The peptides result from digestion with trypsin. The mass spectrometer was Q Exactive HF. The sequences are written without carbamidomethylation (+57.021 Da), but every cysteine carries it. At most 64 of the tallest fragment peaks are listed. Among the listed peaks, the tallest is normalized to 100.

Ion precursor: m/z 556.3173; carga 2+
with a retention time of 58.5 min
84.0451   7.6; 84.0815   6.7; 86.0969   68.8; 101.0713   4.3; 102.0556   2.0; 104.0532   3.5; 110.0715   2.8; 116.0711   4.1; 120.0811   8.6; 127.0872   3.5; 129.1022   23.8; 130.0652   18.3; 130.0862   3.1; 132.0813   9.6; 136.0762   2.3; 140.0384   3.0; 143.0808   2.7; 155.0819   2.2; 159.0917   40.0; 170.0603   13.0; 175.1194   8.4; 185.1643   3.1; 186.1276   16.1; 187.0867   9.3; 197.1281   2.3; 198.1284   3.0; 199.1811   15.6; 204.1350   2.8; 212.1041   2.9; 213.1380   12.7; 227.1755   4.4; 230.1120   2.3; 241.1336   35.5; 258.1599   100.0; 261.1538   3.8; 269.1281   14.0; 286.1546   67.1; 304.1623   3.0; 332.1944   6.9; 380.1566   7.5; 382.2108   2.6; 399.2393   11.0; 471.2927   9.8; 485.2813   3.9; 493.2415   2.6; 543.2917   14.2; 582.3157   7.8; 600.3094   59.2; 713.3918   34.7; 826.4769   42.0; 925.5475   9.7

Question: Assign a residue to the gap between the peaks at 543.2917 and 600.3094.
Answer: gap=57.0177; residue=glycine (G); residue mass=57.0215

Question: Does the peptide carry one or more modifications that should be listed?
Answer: Negative.

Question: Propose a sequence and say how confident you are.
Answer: WVILGPNGAGK
Conf.: firm, 99%

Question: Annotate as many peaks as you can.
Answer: 84.0815 -> imm(K-NH3), 86.0969 -> imm(L/I), 127.0872 -> int. GP-CO, 129.1022 -> y1-H2O, 130.0862 -> y1-NH3, 155.0819 -> int. GP, 159.0917 -> imm(W), 199.1811 -> int. IL-CO, 204.1350 -> y2, 212.1041 -> int. PN, 227.1755 -> int. IL, 258.1599 -> a2, 286.1546 -> b2, 332.1944 -> y4, 382.2108 -> int. LGPN, 399.2393 -> b3, 543.2917 -> y6, 600.3094 -> y7, 713.3918 -> y8, 826.4769 -> y9, 925.5475 -> y10

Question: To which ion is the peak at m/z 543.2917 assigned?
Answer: The signal at m/z 543.2917 corresponds to y6, namely the last 6 residues (PNGAGK), charge 1+.

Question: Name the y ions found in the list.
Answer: y2, y4, y6, y7, y8, y9 and y10.

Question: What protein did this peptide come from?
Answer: ABC transporter ATP-binding protein (NMQ05_08180, A0ACD4BAW6, Microbacterium maritypicum), residues 33 to 43 (other genes whose proteins hold it: 1).